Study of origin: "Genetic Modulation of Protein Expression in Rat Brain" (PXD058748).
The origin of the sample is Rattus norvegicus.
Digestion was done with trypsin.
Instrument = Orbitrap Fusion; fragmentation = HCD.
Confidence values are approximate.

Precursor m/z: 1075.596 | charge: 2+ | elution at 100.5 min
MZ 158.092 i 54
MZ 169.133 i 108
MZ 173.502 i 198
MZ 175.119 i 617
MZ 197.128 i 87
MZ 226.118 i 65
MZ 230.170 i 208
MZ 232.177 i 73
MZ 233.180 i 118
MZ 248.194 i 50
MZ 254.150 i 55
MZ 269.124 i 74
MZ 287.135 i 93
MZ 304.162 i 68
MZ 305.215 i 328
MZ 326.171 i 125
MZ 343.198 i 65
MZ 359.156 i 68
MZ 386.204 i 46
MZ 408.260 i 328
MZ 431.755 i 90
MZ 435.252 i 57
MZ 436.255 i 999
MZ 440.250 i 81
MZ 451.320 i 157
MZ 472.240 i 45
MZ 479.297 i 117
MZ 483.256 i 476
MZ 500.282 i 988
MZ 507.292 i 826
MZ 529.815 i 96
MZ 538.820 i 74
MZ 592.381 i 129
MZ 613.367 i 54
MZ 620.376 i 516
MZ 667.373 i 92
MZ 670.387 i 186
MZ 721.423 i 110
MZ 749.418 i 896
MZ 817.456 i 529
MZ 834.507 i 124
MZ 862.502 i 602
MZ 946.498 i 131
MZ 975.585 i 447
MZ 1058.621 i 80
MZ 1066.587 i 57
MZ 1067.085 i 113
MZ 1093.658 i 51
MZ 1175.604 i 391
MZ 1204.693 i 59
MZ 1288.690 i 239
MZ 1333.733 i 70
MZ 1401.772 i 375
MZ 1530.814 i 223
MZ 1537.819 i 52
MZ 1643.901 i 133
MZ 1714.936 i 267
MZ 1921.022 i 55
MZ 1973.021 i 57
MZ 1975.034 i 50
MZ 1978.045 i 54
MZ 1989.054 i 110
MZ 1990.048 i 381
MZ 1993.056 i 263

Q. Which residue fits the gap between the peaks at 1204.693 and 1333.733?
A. Here the gap is 129.040, a match for glutamate (E) with its residue mass of 129.043.

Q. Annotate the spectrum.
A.
175.119,y1 +R
304.162,y2 +E
500.282,y4 +PV
613.367,y5 +I
670.387,y6 +G
817.456,y7 +F
946.498,y8 +E
1175.604,y10 +TQ
1288.690,y11 +L
1401.772,y12 +L
1530.814,y13 +E
1643.901,y14 +L
1714.936,y15 +A
436.255,b1 +(+304.21)-M
507.292,b2 +A
620.376,b3 +L
749.418,b4 +E
862.502,b5 +L
975.585,b6 +L
1204.693,b8 +TQ
1333.733,b9 +E
1537.819,b11 +FG
158.092,y1-NH3
287.135,y2-NH3
386.204,y3-NH3
483.256,y4-NH3
1058.621,b7-H2O
408.260,a1
479.297,a2
592.381,a3
721.423,a4
834.507,a5
1066.587,precursor-H2O++
1067.085,precursor-NH3++
169.133,int(PV-CO)
197.128,int(PV)
326.171,int(PVE)
343.198,int(LTQ)
359.156,int(TQE)
472.240,int(LTQE)
305.215,intact tag

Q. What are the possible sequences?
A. (+304.21)-MALELLTQEFGIPVER
Probability correct: 99%

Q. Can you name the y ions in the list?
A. y1, y2, y4, y5, y6, y7, y8, y10, y11, y12, y13, y14 and y15.